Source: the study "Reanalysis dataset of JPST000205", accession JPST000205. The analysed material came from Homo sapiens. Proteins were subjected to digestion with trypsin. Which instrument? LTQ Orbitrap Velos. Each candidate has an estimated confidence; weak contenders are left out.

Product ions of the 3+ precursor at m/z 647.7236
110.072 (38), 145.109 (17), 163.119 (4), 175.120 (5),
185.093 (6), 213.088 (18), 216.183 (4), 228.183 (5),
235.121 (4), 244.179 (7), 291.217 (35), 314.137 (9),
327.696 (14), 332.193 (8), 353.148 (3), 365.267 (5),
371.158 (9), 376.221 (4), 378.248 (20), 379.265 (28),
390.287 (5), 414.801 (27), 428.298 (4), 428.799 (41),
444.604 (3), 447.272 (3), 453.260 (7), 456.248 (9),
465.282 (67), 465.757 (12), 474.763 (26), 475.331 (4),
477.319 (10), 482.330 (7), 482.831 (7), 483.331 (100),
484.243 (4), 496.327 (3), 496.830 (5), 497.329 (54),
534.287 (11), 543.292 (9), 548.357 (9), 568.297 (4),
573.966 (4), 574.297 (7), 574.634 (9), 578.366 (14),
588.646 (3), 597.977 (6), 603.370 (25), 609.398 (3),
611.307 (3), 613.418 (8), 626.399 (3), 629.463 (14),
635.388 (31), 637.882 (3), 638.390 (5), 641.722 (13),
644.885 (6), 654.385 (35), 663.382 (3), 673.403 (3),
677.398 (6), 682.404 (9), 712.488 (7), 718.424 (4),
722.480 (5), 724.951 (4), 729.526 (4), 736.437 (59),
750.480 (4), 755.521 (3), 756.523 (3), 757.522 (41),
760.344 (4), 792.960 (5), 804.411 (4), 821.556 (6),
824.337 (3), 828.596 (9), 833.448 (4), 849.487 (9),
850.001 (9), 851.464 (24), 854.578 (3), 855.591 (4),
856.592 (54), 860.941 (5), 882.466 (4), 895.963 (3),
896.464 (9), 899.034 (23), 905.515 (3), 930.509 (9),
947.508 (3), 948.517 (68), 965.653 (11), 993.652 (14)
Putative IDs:
* (+144.10)-VLK(+144.10)QVHPDTGISSK(+144.10) 0.99
Modified residues: an iTRAQ 4-plex tag on the N-terminus, an iTRAQ 4-plex tag on K3 and an iTRAQ 4-plex tag on K14; Chemical formula: C78[13C]9H149N22[15N]3O24; Mass error: +3.6 ppm; Backbone bonds with an ion: 13 of 13; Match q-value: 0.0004; Residues whose order the peaks leave open: none
Fragment matches: 291.217 [y1+ +K(+144.10)], 378.248 [y2+ +S], 465.282 [y3+ +S], 578.366 [y4+ +I], 635.388 [y5+ +G], 736.437 [y6+ +T], 851.464 [y7+ +D], 948.517 [y8+ +P], 474.763 [y8++], 543.292 [y9++ +H], 792.960 [y12++ +K(+144.10)QV], 244.179 [b1+ +(+144.10)-V], 629.463 [b3+ +LK(+144.10)], 757.522 [b4+ +Q], 379.265 [b4++], 856.592 [b5+ +V], 428.799 [b5++], 993.652 [b6+ +H], 497.329 [b6++], 603.370 [b8++ +PD], 682.404 [b10++ +TG], 447.272 [y3-H2O+], 718.424 [y6-H2O+], 833.448 [y7-H2O+], 930.509 [y8-H2O+], 465.757 [y8-H2O++], 534.287 [y9-H2O++], 644.885 [b9-H2O++], 673.403 [b10-H2O++], 216.183 [a1+], 729.526 [a4+], 828.596 [a5+], 965.653 [a6+], 641.722 [prec-H2O+++], 185.093 [internal-PD-CO], 213.088 [internal-PD], 235.121 [internal-HP], 314.137 [internal-PDT], 371.158 [internal-PDTG], 484.243 [internal-PDTGI], 613.418 [internal-LK(+144.10)QV], 110.072 [imm(H)], 145.109 [whole tag]